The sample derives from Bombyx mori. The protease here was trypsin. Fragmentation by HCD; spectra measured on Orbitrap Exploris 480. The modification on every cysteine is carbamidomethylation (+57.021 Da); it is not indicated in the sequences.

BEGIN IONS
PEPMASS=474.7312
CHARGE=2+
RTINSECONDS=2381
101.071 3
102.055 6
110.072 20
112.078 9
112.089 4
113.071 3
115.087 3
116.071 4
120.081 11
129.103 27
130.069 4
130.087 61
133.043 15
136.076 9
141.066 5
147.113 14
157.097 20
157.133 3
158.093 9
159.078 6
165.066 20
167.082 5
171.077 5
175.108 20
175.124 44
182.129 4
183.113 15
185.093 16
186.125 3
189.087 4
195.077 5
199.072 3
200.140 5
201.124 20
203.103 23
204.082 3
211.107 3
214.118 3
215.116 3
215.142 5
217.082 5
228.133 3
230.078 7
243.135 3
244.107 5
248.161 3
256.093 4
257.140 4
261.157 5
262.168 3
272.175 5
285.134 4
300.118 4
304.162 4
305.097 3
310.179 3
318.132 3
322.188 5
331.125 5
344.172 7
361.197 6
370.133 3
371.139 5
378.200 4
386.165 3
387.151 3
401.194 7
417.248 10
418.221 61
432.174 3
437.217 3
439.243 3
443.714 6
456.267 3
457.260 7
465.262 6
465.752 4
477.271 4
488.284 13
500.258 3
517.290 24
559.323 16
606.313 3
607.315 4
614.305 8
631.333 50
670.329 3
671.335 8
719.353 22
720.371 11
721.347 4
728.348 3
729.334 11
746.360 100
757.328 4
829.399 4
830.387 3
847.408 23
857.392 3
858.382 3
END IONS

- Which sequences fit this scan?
  1. TTDNVGWR: 0.99

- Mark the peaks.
  112.089 imm R-NH3 | 158.093 y1-NH3 | 175.108 a2 | 185.093 b2-H2O | 203.103 b2 | 300.118 b3-H2O | 318.132 b3 | 331.125 internal TDN | 344.172 y2-NH3 | 361.197 y2 | 386.165 internal DNVG | 401.194 y3-NH3 | 418.221 y3 | 432.174 b4 | 500.258 y4-NH3 | 517.290 y4 | 614.305 y5-NH3 | 631.333 y5 | 728.348 y6-H2O | 729.334 y6-NH3 | 746.360 y6 | 829.399 y7-H2O | 830.387 y7-NH3 | 847.408 y7

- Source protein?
  Microvitellogenin-like (A0A8R2DMZ0), residues 183 to 190; it is shared, with other genes numbering 1.

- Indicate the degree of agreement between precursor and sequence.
  Since the calculated m/z is 474.7303, the error works out to +1.8 ppm.

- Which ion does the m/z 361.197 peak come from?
  The signal at m/z 361.197 corresponds to y2, namely the last 2 residues (WR), charge 1+.

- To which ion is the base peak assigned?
  The ion y6 gives the peak at m/z 746.360; it corresponds to the last 6 residues (DNVGWR), charge 1+.